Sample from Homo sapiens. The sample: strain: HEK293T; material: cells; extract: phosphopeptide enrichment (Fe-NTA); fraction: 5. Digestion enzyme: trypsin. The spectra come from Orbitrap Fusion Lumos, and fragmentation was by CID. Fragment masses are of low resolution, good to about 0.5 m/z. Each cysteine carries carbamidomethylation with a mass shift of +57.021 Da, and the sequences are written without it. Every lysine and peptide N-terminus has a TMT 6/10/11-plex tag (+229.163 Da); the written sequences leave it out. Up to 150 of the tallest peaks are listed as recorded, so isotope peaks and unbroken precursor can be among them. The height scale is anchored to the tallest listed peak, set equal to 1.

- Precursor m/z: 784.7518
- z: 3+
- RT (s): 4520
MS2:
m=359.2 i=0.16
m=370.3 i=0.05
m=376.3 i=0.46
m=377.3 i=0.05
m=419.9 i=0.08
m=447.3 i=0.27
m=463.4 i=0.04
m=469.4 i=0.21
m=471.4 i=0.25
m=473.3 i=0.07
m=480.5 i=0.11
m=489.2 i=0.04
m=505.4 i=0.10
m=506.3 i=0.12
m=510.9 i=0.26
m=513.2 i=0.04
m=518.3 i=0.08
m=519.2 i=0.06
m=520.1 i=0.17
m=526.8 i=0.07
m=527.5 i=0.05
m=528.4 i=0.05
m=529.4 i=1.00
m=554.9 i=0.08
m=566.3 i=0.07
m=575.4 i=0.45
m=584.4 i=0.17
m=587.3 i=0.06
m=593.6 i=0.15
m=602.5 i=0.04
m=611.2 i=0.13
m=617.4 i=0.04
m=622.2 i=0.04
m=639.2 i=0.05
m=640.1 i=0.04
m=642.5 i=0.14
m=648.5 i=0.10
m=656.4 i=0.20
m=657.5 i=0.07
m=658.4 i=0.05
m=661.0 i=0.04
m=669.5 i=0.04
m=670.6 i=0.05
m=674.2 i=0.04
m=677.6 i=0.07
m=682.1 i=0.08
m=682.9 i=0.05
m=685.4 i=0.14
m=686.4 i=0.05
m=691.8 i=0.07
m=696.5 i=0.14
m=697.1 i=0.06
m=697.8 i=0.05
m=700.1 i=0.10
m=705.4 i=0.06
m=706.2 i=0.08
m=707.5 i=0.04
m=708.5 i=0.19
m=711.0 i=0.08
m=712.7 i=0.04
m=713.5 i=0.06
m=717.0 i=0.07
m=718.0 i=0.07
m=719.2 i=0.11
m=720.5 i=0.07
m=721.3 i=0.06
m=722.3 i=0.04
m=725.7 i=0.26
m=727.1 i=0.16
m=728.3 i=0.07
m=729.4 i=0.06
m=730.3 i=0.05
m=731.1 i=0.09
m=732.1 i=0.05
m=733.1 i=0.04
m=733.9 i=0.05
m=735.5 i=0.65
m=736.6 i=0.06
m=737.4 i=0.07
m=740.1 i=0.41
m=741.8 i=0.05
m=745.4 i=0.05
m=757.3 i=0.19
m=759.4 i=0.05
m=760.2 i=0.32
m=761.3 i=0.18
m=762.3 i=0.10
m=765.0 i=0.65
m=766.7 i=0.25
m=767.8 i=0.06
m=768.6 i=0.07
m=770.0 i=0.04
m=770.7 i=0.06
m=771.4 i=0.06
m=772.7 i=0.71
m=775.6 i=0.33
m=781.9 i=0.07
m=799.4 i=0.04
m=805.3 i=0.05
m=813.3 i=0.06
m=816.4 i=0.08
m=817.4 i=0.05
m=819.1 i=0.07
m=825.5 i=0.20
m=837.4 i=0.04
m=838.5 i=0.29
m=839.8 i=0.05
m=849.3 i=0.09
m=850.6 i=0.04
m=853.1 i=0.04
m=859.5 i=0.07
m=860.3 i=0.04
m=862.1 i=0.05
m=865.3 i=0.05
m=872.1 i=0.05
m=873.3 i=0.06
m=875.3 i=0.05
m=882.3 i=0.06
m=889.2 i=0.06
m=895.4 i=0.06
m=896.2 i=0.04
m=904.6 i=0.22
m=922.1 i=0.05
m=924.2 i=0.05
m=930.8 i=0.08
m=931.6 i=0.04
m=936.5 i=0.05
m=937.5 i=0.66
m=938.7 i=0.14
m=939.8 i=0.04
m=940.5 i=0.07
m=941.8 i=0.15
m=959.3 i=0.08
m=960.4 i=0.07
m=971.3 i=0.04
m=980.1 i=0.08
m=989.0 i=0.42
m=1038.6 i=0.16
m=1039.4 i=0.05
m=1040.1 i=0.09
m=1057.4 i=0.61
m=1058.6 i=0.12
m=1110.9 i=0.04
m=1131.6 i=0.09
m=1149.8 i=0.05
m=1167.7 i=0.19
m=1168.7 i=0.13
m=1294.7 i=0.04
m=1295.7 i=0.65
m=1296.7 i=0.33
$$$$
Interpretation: VVVDPVVTEQPSTSS[+79.9663]AAK
Probability: 0.70
Could also be: VVVDPVVTEQPSTS[+79.9663]SAAK, 0.15; VVVDPVVTEQPST[+79.9663]SSAAK, 0.10
Localization is not certain.
Species: Homo sapiens
Ion assignments (first sequence): y1 376.3 | y2 447.3 | y3 518.3 | y4 685.4 | y6 873.3 | y8 1057.4 | y8^2+ 529.4 | y9^2+ 593.6 | y11^2+ 708.5 | b3 527.5 | b4 642.5 | b6 838.5 | b7 937.5 | b8 1038.6 | b9 1167.7 | b10 1295.7 | b10^2+ 648.5 | b12^2+ 740.1 | b17^2+ 989.0 | y1-NH3 359.2 | y4-H3PO4 587.3 | b9-H2O^2+ 575.4 | b14-H2O^2+ 825.5 | b9^2+ or y9-H2O^2+ 584.4 | b16-H3PO4^2+ or y15-H2O^2+ 904.6 | y1 M+1 377.3 | y4 M+1 686.4 | y8 M+1 1058.6 | b9 M+1 1168.7 | b10 M+1 1296.7